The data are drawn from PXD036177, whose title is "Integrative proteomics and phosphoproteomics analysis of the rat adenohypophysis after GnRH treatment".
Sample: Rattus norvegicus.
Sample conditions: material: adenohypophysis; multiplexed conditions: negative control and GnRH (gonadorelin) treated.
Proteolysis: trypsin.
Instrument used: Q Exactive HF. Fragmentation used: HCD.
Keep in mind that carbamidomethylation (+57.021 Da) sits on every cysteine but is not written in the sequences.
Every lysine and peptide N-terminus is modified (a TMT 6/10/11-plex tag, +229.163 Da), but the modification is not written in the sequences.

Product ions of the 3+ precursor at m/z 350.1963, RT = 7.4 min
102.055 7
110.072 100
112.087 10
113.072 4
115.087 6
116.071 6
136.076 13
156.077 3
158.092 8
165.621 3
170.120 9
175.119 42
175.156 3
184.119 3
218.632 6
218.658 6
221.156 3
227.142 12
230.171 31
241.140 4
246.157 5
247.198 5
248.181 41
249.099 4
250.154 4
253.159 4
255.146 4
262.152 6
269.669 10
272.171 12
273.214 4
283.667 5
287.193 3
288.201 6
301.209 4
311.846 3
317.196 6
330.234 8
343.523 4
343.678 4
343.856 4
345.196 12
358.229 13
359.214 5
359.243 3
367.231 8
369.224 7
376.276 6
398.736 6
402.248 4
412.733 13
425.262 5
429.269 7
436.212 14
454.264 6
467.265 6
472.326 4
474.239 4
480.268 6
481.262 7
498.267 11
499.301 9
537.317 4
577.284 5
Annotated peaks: 175.119 = y1 +R, 272.171 = y2 +P, 498.267 = y4 +PE, 367.231 = b1 +H, 184.119 = b1(2+), 454.264 = b2 +S, 158.092 = y1-NH3, 255.146 = y2-NH3, 218.632 = b2-H2O(2+), 102.055 = immonium E, 110.072 = immonium H, 112.087 = immonium R-NH3, 230.171 = tag ion
Sequences that fit: {"HSPPEPR": 0.98}
Calculated monoisotopic mass: 1047.5664 Da
Error: +0.6 ppm
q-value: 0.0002